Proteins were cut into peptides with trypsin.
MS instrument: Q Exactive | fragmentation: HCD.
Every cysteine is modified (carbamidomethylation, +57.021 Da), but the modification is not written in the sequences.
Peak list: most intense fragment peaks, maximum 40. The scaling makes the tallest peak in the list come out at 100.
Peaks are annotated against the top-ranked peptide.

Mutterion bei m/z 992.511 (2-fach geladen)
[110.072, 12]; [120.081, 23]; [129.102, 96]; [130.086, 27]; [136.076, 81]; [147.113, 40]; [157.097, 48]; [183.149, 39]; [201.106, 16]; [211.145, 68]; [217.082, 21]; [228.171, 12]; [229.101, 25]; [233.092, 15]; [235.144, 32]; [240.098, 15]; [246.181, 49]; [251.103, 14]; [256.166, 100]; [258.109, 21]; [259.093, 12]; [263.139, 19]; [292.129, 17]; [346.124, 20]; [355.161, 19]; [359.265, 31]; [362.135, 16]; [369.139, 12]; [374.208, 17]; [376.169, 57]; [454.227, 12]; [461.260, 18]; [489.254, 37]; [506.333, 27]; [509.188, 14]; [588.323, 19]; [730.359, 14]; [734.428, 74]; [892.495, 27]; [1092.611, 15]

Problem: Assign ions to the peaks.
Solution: b3 256.17 | a2 129.10 | Imm-Y 136.08 | y6 734.43 | int(PMF) 376.17 | y2 246.18 | b2 157.10 | y1 147.11 | int(PMFI) 489.25 | int(VY-CO) 235.14 | y3 359.27 | y4 506.33 | y1-NH3 130.09 | y8 892.50 | int(PM) 229.10 | Imm-F 120.08 | int(EQ) 258.11 | int(SE) 217.08 | int(SEE) 346.12 | int(PMFIV) 588.32 | int(VY) 263.14 | int(PM-CO) 201.11 | int(YS-H2O) 233.09 | int(EQ-H2O) 240.10 | y10 1092.61 | int(YS) 251.10 | int(YSEE) 509.19 | int(EE) 259.09 | a3 228.17

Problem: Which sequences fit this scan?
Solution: GVVYSEEQVTGTPMFIVK
How sure: 0.99

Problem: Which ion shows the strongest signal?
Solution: At m/z 256.166 the ion is b3, which denotes the first 3 residues (GVV), charge 1+.

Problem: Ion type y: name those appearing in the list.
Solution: y1, y2, y3, y4, y6, y8 and y10.